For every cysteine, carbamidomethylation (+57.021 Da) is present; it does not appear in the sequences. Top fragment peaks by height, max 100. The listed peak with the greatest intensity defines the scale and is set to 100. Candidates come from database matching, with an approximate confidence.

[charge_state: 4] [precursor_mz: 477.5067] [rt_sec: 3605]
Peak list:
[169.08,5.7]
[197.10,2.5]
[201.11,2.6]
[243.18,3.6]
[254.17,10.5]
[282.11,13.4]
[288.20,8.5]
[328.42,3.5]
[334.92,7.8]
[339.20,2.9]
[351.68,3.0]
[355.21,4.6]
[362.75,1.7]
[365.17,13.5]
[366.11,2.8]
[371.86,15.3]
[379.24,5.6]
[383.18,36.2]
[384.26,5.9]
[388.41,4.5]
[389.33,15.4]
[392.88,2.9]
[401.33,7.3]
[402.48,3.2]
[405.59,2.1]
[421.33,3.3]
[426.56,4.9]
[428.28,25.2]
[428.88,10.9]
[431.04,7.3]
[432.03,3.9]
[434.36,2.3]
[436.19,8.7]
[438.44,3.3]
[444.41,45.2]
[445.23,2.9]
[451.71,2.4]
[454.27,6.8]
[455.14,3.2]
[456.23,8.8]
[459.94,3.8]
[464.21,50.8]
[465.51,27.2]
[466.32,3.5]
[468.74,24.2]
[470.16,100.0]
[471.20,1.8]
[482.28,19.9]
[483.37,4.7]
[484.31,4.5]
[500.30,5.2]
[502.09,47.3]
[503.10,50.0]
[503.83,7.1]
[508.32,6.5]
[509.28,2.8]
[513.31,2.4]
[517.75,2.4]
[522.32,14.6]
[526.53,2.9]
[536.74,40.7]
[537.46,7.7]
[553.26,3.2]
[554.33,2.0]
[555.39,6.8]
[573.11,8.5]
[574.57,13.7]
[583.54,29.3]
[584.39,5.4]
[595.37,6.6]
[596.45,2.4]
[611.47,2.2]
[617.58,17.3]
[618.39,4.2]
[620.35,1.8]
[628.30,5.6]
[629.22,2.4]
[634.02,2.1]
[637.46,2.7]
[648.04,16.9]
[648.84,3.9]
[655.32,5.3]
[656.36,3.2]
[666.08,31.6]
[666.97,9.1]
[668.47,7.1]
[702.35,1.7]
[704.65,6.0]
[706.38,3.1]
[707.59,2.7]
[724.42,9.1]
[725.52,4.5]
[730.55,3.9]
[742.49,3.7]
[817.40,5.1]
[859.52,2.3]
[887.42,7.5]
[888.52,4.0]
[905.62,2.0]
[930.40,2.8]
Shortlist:
- EGLTVLEYFISTHGGRK | near certain
Chemical formula: C86H135N23O26 | Backbone bonds with an ion: 8 of 16 | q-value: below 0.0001 | From protein: DNA-directed RNA polymerase subunit beta' (rpoC, A0A9X5LVD1) | Protein's organism: Cutibacterium granulosum | Precursor neutral mass: 1905.998 Da
Assignments: 655.32 is y6; 428.28 is y8^2+; 502.09 is y9^2+; 389.33 is y10^3+; 648.04 is y11^2+; 470.16 is y12^3+; 503.10 is y13^3+; 536.74 is y14^3+; 401.33 is b4; 500.30 is b5; 282.11 is b3-H2O; 383.18 is b4-H2O; 482.28 is b5-H2O; 444.41 is b8-H2O^2+; 371.86 is y7^2+ or b7^2+; 583.54 is y10^2+ or b10^2+; 724.42 is b7-H2O or y7-H2O; 384.26 is b4-H2O isotope; 483.37 is b5-H2O isotope

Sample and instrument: The biological source of the sample is Cutibacterium granulosum DSM 20700. For digestion, trypsin was used. Measured on Orbitrap Fusion Lumos (CID). Fragment m/z values are accurate only to about 0.5.